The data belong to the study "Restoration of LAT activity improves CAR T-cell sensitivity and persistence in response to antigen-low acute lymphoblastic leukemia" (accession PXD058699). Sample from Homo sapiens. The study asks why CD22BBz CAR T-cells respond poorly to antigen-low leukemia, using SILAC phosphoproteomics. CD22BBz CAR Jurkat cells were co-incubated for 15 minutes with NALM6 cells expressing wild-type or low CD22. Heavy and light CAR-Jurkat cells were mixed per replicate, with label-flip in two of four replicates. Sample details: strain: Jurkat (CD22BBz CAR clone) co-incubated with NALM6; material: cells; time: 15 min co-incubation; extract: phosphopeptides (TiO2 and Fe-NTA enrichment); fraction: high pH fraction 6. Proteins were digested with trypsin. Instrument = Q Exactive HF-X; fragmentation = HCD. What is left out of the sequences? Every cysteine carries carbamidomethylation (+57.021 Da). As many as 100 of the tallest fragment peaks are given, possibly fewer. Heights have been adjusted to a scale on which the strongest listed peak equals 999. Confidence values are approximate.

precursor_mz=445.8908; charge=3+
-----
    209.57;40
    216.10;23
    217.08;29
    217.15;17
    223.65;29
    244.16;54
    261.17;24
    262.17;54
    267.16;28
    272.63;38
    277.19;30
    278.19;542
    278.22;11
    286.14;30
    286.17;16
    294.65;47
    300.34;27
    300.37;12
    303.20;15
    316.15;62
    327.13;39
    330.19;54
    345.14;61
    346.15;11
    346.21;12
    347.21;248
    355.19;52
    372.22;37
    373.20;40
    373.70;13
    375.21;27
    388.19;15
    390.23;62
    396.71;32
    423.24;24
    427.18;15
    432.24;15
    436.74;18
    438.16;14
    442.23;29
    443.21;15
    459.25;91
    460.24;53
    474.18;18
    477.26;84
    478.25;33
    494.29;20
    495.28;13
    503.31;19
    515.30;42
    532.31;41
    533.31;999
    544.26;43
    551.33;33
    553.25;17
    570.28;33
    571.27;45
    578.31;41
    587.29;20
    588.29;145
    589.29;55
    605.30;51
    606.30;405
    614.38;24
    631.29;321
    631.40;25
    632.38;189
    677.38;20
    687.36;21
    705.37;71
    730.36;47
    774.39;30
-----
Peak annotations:
m/z 278.19: y2
m/z 544.26: y4
m/z 272.63: y4^2
m/z 631.29: y5
m/z 316.15: y5^2
m/z 730.36: y6
m/z 262.17: b2
m/z 390.23: b3
m/z 477.26: b4
m/z 606.30: b5
m/z 705.37: b6
m/z 396.71: b7^2
m/z 261.17: y2-NH3
m/z 347.21: y3-H3PO4
m/z 427.18: y3-H2O
m/z 223.65: y4-H3PO4^2
m/z 533.31: y5-H3PO4
m/z 267.16: y5-H3PO4^2
m/z 632.38: y6-H3PO4
m/z 244.16: b2-H2O
m/z 372.22: b3-H2O
m/z 373.20: b3-NH3
m/z 459.25: b4-H2O
m/z 460.24: b4-NH3
m/z 588.29: b5-H2O
m/z 294.65: b5-H2O^2
m/z 687.36: b6-H2O
m/z 774.39: b7-H2O
m/z 388.19: b7-NH3^2
m/z 578.31: a5
m/z 677.38: a6
m/z 216.10: internal-QS
m/z 217.08: internal-SE
m/z 327.13: internal-EQS-H2O
m/z 345.14: internal-EQS
m/z 474.18: internal-EQSE
Matches:
1. K[Label:2H(4)]EQSEVSVS[Phospho]PR[Label:13C(6)], almost certain
Modified residues: a SILAC label on K1, phosphorylation on S9 and a heavy SILAC label on R11; Share of listed intensity explained: 81%; Source protein: Arginine/serine-rich coiled-coil protein 2 (RSRC2, Q7L4I2); Location: 24-34; Neutral mass: 1334.651 Da; Order not fixed by the main ion series: K1-E2, V8-S9, P10-R11